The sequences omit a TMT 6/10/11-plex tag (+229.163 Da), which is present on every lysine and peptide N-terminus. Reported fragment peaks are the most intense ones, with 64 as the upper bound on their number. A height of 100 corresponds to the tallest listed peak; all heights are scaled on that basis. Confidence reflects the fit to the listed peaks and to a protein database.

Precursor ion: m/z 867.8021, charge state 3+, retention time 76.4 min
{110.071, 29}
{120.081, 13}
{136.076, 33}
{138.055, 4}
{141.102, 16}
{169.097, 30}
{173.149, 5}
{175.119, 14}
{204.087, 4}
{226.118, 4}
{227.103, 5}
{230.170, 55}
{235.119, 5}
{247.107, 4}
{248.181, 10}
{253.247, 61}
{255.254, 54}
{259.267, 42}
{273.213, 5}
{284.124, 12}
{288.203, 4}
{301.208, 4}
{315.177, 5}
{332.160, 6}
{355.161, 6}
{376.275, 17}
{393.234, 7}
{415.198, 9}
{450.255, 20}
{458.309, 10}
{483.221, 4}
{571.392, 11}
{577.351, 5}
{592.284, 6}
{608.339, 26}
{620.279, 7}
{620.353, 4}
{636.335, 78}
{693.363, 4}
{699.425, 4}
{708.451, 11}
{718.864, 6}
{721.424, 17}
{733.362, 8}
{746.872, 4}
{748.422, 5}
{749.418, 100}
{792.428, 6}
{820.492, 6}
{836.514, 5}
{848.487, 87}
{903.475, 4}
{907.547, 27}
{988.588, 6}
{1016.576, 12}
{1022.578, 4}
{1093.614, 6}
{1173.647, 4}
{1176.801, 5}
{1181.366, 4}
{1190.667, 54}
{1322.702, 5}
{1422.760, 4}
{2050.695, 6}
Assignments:
175.119: y1
288.203: y2
458.309: y4
571.392: y5
708.451: y6
836.514: y7
907.547: y8
1022.578: y9
1093.614: y10
1190.667: y11
1422.760: y13
393.234: b1
450.255: b2
636.335: b3
749.418: b4
848.487: b5
1016.576: b7
1173.647: y11-NH3
608.339: a3
721.424: a4
820.492: a5
988.588: a7
141.102: int(PA-CO)
169.097: int(PA)
284.124: int(PAD)
332.160: int(PAY)
355.161: int(PADA)
483.221: int(PADAQ)
620.279: int(PADAQH)
110.071: H immonium
136.076: Y immonium
230.170: intact tag
Call: YGWIVPAYTMPADAQHIAVLR (confident, 99%)
Formula: C119[13C]4H186N29[15N]O30S
Calculated mass: 2600.3776 Da
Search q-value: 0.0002
Measured neutral mass: 2600.384 Da
Stretches of unproven order: P6-A7, T9-M10, A18-V19

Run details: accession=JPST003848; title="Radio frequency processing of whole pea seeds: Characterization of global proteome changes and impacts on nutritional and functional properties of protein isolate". The specimen is from Lathyrus oleraceus subsp. oleraceus. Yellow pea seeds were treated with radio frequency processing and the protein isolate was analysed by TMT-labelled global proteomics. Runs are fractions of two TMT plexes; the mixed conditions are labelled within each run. Experimental condition: material: seed protein isolate. The enzyme used for digestion was trypsin. Instrument: Q Exactive.